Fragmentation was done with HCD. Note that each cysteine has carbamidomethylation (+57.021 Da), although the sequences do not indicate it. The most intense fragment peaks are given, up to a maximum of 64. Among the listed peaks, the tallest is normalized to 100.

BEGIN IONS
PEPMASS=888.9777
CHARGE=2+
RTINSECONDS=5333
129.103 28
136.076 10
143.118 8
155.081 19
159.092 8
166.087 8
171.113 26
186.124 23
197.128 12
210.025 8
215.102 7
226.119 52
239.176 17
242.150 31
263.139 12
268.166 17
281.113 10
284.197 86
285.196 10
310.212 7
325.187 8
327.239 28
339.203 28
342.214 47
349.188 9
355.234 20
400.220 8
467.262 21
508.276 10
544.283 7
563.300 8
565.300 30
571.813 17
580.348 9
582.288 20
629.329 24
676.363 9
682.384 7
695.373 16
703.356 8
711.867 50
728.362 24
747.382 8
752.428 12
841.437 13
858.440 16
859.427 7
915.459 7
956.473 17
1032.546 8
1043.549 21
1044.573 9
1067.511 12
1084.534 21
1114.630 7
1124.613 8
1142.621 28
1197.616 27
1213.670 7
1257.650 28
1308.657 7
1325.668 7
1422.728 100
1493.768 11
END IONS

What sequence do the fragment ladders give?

From precursor m/z 888.9777 and charge 2+, the neutral mass comes to 1775.941 Da.

y ladder as read from the C-terminus, with water plus a proton (19.018) as the base:
y1 166.087: +147.069 = F
y2 281.113: +115.026 = D
y4 508.276: +227.163 = perhaps K + V (order unknown)
y5 565.300: +57.024 = G
y6 728.362: +163.062 = Y
y7 841.437: +113.075 = L/I
y8 956.473: +115.036 = D
y9 1084.534: +128.061 = Q
y10 1197.616: +113.082 = L/I
y11 1325.668: +128.052 = Q
y12 1422.728: +97.060 = P
y13 1493.768: +71.040 = A
Remainder from the last y ion to MH+: 283.18 = a gap, left open

Reading from the N-terminal end, the b series starts at a proton (1.007):
b2 171.113: +170.106 = perhaps A + V, or G + L/I (order unknown)
b3 284.197: +113.084 = L/I
b4 355.234: +71.037 = A
b6 580.348: +225.114 = perhaps P + Q (order unknown)

These steps get as far as [170.106]LAPQLQDLYG[227.163]DF, leaving the gaps open. L is written for L/I.

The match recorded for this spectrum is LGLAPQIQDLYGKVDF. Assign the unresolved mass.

LG accounts for the 170.106 gap (calc. 170.106).
KV accounts for the 227.163 gap (calc. 227.163).
The whole peptide comes to 1775.946 Da, against 1775.941 measured.

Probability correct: 0.99
Fragment ions:
136.076	imm. Y
143.118	a(2)
166.087	y(1)
171.113	b(2)
186.124	GK internal
215.102	VD internal
226.119	PQ internal
242.150	QI internal
281.113	y(2)
284.197	b(3)
327.239	a(4)
339.203	PQI internal
349.188	YGK internal
355.234	b(4)
400.220	GKVD internal
467.262	PQIQ internal
508.276	y(4)
565.300	y(5)
580.348	b(6)
582.288	PQIQD internal
695.373	PQIQDL internal
703.356	y(12)-17^2+
711.867	y(12)^2+
728.362	y(6)
747.382	y(13)^2+
841.437	y(7)
956.473	y(8)
1067.511	y(9)-17
1084.534	y(9)
1197.616	y(10)
1308.657	y(11)-17
1325.668	y(11)
1422.728	y(12)
1493.768	y(13)